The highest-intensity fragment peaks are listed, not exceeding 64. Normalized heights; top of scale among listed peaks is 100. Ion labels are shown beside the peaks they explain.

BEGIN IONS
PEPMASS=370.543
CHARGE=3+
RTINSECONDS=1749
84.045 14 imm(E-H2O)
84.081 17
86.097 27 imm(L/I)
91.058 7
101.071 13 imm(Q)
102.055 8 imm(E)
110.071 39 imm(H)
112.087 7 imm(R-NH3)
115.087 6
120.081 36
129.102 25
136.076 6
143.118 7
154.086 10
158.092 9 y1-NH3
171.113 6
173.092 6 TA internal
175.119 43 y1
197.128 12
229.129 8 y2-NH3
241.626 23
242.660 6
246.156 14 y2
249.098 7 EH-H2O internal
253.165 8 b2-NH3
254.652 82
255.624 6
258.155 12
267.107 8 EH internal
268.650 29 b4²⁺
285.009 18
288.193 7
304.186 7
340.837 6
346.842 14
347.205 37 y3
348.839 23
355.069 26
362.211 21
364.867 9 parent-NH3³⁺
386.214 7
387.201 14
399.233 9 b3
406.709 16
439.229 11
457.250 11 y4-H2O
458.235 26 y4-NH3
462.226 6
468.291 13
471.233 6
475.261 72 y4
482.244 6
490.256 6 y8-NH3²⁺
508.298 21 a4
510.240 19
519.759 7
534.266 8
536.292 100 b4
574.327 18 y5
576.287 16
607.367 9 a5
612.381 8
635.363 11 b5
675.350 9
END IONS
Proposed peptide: LREHVQTAR
Assignment confidence: 0.99
Modifications: none | Backbone bonds with an ion: 6 of 8 | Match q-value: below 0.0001 | Source protein: Pyridoxamine 5'-phosphate oxidase (RAM_03245, A0A9R0NR87) | Precursor neutral mass: 1108.607 Da

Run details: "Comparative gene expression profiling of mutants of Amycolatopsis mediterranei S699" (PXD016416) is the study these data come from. Sample: Amycolatopsis mediterranei S699. The sample: material: cells. Cleavage enzyme: trypsin. Recorded on Q Exactive.